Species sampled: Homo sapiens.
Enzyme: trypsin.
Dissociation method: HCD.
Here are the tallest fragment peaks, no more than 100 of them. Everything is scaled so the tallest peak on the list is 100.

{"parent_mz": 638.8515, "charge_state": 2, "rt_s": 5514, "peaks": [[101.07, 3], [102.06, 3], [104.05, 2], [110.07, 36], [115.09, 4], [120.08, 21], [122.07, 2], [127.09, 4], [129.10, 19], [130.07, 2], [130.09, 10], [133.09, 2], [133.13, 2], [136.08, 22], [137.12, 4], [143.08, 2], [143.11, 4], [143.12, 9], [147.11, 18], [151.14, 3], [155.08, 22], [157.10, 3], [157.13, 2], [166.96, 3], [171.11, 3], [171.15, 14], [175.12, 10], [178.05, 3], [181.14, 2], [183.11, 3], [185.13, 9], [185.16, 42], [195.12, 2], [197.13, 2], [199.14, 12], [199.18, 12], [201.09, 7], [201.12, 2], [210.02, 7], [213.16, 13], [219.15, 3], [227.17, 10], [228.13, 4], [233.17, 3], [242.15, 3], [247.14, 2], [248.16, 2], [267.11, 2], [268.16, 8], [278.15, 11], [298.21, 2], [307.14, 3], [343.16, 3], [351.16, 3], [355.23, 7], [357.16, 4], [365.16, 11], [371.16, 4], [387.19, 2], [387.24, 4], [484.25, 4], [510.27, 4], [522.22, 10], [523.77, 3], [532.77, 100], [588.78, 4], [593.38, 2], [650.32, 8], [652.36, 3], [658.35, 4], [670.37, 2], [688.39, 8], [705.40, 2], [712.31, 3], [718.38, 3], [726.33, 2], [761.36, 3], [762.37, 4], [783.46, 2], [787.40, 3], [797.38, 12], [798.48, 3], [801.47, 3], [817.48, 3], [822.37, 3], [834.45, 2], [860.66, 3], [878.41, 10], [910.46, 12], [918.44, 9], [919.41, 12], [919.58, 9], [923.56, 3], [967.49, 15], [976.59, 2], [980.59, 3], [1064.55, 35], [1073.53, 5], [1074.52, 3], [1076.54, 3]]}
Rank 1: LVPGLFKDEMK
Confidence: 85%
Other candidates: something unlisted - 15%
Mods: none | Formula: C59H97N13O16S | Calculated monoisotopic mass: 1275.6897 Da | Precursor error: -1.0 ppm | Intensity explained: 51% | Backbone bonds with an ion: 8 of 10
Peak annotations: 147.11 -> y1 | 278.15 -> y2 | 522.22 -> y4 | 650.32 -> y5 | 797.38 -> y6 | 910.46 -> y7 | 967.49 -> y8 | 484.25 -> y8^2+ | 1064.55 -> y9 | 532.77 -> y9^2+ | 213.16 -> b2 | 129.10 -> y1-18 | 130.09 -> y1-17 | 523.77 -> y9-18^2+ | 185.16 -> a2 | 127.09 -> int PG-28 | 143.12 -> int GL-28 | 155.08 -> int PG | 171.11 -> int GL | 197.13 -> int VP | 268.16 -> int PGL | 102.06 -> imm E | 104.05 -> imm M | 120.08 -> imm F